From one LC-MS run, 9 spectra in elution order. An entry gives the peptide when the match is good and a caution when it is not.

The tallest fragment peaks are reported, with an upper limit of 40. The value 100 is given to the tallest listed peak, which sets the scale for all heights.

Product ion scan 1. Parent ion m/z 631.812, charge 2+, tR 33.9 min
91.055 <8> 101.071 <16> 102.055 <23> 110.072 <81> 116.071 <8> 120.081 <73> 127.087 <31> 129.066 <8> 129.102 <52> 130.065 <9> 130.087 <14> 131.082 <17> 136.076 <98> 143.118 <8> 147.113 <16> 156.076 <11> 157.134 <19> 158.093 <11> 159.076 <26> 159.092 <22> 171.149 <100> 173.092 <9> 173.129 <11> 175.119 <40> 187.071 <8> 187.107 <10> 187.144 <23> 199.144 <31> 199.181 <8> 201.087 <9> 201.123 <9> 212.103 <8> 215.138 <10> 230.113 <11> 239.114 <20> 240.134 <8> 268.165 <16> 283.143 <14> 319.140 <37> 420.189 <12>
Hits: no reliable match
Measured neutral mass: 1261.609 Da

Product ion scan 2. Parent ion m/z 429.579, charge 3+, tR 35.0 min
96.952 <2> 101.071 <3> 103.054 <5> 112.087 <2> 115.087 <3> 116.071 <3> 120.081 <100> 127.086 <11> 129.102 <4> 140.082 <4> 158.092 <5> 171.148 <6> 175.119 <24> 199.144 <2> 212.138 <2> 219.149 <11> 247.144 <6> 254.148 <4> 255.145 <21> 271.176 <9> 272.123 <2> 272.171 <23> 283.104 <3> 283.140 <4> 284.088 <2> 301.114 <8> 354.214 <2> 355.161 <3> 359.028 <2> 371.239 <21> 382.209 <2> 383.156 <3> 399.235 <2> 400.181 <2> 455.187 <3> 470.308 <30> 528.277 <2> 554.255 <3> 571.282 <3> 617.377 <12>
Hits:
- VK[Carbamyl]QGDVFVVPR (prob. 55%)
- [Carbamyl]-VKQGDVFVVPR (prob. 35%)
Measured neutral mass: 1285.715 Da
What each peak is under the best match: 175.12 -> y1, 272.17 -> y2, 371.24 -> y3, 470.31 -> y4, 617.38 -> y5, 271.18 -> b2, 399.24 -> b3, 571.28 -> b5, 158.09 -> y1-NH3, 255.15 -> y2-NH3, 354.21 -> y3-NH3, 254.15 -> b2-NH3, 127.09 -> b2-H2O^2, 382.21 -> b3-NH3, 554.26 -> b5-NH3, 171.15 -> int. VV-CO, 199.14 -> int. VV, 219.15 -> int. VF-CO, 247.14 -> int. VF, 272.12 -> int. GDV, 301.11 -> int. QGD, 400.18 -> int. QGDV, 101.07 -> immonium Q, 112.09 -> immonium R-NH3, 120.08 -> immonium F

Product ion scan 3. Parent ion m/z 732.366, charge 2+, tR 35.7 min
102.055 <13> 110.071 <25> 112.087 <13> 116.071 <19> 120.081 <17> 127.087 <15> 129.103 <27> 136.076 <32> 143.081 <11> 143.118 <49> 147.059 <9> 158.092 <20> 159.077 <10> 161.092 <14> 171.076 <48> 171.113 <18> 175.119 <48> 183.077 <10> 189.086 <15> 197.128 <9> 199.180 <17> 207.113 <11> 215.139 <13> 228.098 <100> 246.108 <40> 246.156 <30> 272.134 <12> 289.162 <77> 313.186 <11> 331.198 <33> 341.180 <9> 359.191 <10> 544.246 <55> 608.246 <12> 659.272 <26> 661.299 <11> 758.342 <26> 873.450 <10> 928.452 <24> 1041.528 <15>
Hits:
- STGIIGIVN[Deamidated]GM[Oxidation]DNR (prob. 45%)
- another sequence or form (prob. 55%)
Measured neutral mass: 1462.717 Da
What each peak is: 175.12 -> y1, 289.16 -> y2, 608.25 -> y5, 189.09 -> b2, 246.11 -> b3, 359.19 -> b4, 158.09 -> y1-NH3, 272.13 -> y2-NH3, 544.25 -> y5-CH4SO, 659.27 -> y6-CH4SO, 758.34 -> y7-CH4SO, 928.45 -> y9-CH4SO, 1041.53 -> y10-CH4SO, 171.08 -> b2-H2O, 228.10 -> b3-H2O, 341.18 -> b4-H2O, 161.09 -> a2, 331.20 -> a4, 143.12 -> int. GI-CO, 159.08 -> int. TG, 171.11 -> int. GI, 112.09 -> immonium R-NH3

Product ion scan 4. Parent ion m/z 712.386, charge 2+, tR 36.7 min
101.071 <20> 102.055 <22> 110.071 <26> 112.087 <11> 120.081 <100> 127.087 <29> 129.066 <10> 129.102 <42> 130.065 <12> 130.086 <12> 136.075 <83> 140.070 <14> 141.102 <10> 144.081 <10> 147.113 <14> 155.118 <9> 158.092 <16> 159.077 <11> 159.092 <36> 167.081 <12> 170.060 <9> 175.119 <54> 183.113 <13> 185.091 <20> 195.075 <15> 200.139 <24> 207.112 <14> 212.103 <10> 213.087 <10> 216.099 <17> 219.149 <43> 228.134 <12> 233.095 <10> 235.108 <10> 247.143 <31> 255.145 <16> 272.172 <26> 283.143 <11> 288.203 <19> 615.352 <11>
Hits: no peptide assigned
Measured neutral mass: 1422.757 Da

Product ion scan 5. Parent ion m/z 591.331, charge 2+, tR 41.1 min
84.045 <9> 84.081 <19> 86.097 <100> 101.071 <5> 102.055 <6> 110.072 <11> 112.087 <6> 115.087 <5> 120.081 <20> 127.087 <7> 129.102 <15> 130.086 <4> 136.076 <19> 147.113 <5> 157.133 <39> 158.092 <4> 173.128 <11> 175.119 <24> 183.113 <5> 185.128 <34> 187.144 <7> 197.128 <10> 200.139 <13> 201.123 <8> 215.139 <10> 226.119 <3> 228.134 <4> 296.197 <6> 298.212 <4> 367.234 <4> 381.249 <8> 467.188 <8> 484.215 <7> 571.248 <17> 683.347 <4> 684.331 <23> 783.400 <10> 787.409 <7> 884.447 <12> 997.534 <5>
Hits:
- AILTVLSPN[Ammonia-loss]DR (prob. 70%)
- another sequence or form (prob. 30%)
Measured neutral mass: 1180.647 Da
What each peak is: 175.12 -> y1, 484.22 -> y4, 571.25 -> y5, 684.33 -> y6, 783.40 -> y7, 884.45 -> y8, 997.53 -> y9, 185.13 -> b2, 298.21 -> b3, 158.09 -> y1-NH3, 467.19 -> y4-NH3, 381.25 -> b4-H2O, 157.13 -> a2, 173.13 -> int. TV-CO, 183.11 -> int. TV-H2O, 187.14 -> int. LT-CO, 197.13 -> int. LT-H2O, 201.12 -> int. TV, 215.14 -> int. LT, 86.10 -> immonium L/I, 112.09 -> immonium R-NH3

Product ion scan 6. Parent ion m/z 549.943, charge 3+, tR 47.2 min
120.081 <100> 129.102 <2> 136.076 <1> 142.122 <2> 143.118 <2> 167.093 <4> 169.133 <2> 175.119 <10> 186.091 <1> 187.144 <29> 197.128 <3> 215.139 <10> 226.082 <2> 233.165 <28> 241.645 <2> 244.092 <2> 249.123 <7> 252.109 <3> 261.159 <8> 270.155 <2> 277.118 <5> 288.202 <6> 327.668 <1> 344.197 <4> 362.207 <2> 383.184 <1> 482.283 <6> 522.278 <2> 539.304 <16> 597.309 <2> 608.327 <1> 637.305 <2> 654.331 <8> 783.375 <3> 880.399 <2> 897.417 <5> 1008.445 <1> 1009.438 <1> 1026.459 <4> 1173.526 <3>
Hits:
- FKKAM[Oxidation]EDYHLH[Carbamidomethyl]R (prob. 30%)
- DQLM[Oxidation]TNEIRELNR (prob. 15%)
- another sequence or form (prob. 55%)
Measured neutral mass: 1646.807 Da
What each peak is under the best match: 175.12 -> y1, 482.28 -> y3, 241.65 -> y3^2, 897.42 -> y6, 1026.46 -> y7, 1173.53 -> y8, 880.40 -> y6-NH3, 1008.45 -> y7-H2O, 1009.44 -> y7-NH3, 120.08 -> immonium F, 136.08 -> immonium Y

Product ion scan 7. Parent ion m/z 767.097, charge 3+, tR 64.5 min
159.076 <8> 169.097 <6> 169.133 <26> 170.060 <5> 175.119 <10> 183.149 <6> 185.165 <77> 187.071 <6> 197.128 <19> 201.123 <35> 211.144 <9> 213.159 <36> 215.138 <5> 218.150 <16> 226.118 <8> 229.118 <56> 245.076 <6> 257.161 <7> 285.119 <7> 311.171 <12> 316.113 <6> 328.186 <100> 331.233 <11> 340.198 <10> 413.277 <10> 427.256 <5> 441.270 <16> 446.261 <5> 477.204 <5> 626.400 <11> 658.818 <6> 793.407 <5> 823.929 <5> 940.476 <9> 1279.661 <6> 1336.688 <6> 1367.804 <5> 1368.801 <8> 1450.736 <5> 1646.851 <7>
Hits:
- LVDLVIPVNGPGK[Carbamidomethyl]FEAFDLAK (prob. 70%)
- another sequence or form (prob. 30%)
Measured neutral mass: 2298.269 Da
What each peak is: 218.15 -> y2, 331.23 -> y3, 446.26 -> y4, 793.41 -> y7, 940.48 -> y8, 1279.66 -> y11, 1336.69 -> y12, 1450.74 -> y13, 1646.85 -> y15, 823.93 -> y15^2, 213.16 -> b2, 328.19 -> b3, 441.27 -> b4, 201.12 -> y2-NH3, 185.17 -> a2, 413.28 -> a4, 169.13 -> int. PV-CO, 183.15 -> int. IP-CO, 197.13 -> int. PV, 211.14 -> int. IP, 229.12 -> int. DL, 311.17 -> int. PVN, 340.20 -> int. PGK[Carbamidomethyl], 427.26 -> int. VDLV

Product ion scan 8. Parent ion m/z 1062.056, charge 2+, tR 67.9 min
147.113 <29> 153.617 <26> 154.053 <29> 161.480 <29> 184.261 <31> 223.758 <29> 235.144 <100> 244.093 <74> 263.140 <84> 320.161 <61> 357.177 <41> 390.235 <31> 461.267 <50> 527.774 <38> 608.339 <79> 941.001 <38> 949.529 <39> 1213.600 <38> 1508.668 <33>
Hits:
- VYGLNEIQAGELVEFASGVK (prob. 90%)
PTMs: none
Calculated monoisotopic mass: 2122.0946 Da
Matched intensity: 67%
Measured neutral mass: 2122.097 Da
Order not fixed by the main ion series: V1-Y2, L4-E11, L12-E14, S17-V19
What each peak is: 147.11 -> y1, 390.24 -> y4, 461.27 -> y5, 608.34 -> y6, 949.53 -> y9, 263.14 -> b2, 320.16 -> b3, 235.14 -> a2, 244.09 -> int. NE, 357.18 -> int. LNE

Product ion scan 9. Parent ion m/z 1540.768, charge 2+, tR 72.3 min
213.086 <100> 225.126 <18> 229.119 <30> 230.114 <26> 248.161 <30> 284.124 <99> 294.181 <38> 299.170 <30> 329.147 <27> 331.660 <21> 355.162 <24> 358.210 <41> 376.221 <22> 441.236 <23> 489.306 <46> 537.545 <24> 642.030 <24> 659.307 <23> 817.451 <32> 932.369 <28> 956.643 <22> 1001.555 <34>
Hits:
- DIAPDAPTLEETNANLDEVAALAQELQTK (prob. 60%)
- another sequence or form (prob. 40%)
Measured neutral mass: 3079.521 Da
What each peak is: 248.16 -> y2, 376.22 -> y3, 489.31 -> y4, 817.45 -> y7, 1001.56 -> y9, 229.12 -> b2, 358.21 -> y3-H2O, 284.12 -> int. APD, 329.15 -> int. AQE, 355.16 -> int. APDA, 441.24 -> int. PTLE

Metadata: Peptides were generated by digestion with trypsin. Tandem mass spectra were obtained by HCD.